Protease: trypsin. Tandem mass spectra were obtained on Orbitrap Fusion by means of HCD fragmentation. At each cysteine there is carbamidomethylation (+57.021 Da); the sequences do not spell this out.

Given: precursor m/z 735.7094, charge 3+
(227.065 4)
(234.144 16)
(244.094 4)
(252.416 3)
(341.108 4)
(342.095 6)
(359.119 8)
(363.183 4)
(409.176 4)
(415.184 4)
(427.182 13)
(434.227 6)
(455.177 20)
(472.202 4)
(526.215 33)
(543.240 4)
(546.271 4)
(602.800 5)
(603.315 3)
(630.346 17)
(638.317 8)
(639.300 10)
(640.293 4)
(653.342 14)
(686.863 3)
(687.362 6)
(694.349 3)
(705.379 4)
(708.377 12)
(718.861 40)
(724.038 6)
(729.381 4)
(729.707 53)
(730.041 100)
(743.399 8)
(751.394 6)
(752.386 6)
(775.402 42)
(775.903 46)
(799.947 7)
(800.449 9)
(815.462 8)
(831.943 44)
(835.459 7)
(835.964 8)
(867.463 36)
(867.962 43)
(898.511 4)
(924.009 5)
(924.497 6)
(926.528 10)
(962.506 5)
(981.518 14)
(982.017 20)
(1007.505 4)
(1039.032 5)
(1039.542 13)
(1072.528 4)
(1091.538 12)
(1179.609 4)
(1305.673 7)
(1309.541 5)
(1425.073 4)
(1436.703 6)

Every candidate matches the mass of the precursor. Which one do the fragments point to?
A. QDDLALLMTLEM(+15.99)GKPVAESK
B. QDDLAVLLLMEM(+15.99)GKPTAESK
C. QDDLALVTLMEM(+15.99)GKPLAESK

(A)
Match counts for b and y ions: 22 for A, 12 for B and 13 for C.

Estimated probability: 99%
Peak labels: 730.041 -> p-NH3+++, 729.707 -> p-H2O+++, 775.903 -> y14++ 13C, 831.943 -> y15++, 867.962 -> y16++ 13C, 775.402 -> y14++, 718.861 -> y13++, 867.463 -> y16++, 526.215 -> b5-NH3+, 982.017 -> y18++ 13C, 455.177 -> b4-NH3+, 630.346 -> y6+, 234.144 -> y2+, 981.518 -> y18++, 653.342 -> y12++, 1039.542 -> y19++ 13C, 1091.538 -> y10+, 639.300 -> b6-NH3+, 800.449 -> y15-CH4SO++ 13C, 638.317 -> b6-H2O+, 359.119 -> b3+, 815.462 -> y8+, 743.399 -> y14-CH4SO++, 835.964 -> y16-CH4SO++ 13C, 1305.673 -> y12+, 835.459 -> y16-CH4SO++, 799.947 -> y15-CH4SO++, 1436.703 -> y13+, 751.394 -> b7-H2O+, 752.386 -> b7-NH3+, 687.362 -> y13-CH4SO++ 13C, 342.095 -> b3-NH3+, 434.227 -> y4+, 1039.032 -> y19++, 924.009 -> y17++, 962.506 -> y9+, 341.108 -> b3-H2O+, 363.183 -> y3+, 546.271 -> y10++, 543.240 -> b5+, 415.184 -> internal-DDLA, 227.065 -> b2-NH3+, 472.202 -> b4+, 244.094 -> b2+, 686.863 -> y13-CH4SO++